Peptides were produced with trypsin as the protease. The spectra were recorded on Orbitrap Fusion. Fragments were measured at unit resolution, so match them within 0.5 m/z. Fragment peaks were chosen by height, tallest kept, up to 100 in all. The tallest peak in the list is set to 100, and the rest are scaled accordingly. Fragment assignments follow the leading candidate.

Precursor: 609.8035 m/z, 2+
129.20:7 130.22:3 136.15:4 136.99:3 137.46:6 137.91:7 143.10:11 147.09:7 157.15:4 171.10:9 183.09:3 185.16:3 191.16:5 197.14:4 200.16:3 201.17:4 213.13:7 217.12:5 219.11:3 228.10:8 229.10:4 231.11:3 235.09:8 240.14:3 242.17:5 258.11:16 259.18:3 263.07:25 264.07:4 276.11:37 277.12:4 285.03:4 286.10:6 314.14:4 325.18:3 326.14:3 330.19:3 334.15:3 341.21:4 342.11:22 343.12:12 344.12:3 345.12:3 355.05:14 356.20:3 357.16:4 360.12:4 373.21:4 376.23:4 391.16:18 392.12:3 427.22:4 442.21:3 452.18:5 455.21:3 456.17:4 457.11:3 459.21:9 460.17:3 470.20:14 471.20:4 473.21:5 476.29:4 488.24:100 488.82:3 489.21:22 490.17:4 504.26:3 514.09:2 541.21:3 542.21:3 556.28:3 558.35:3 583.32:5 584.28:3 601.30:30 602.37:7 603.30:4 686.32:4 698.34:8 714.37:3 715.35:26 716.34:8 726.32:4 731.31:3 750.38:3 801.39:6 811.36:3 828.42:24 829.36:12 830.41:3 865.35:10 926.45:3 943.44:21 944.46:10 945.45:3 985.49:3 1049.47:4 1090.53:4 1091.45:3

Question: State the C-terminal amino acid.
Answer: Lysine [K].

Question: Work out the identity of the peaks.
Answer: 147.09 -> y1; 258.11 -> b3-18 or y2-18; 276.11 -> y2 or b3; 391.16 -> b4 or y3; 470.20 -> y4-18; 488.24 -> y4; 504.26 -> b5; 583.32 -> y5-18; 601.30 -> y5; 602.37 -> y5 M+1; 698.34 -> y6-17; 714.37 -> b7-17; 715.35 -> y6; 716.34 -> y6 M+1; 731.31 -> b7; 828.42 -> y7 or b8; 943.44 -> y8 or b9; 1090.53 -> y9; 1091.45 -> y9 M+1

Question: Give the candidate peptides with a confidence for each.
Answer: GAFDLNLPDEK
How sure: 99%

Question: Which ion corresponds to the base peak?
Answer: The ion at m/z 488.24 is y4, corresponding to the last 4 residues (PDEK), charge 1+.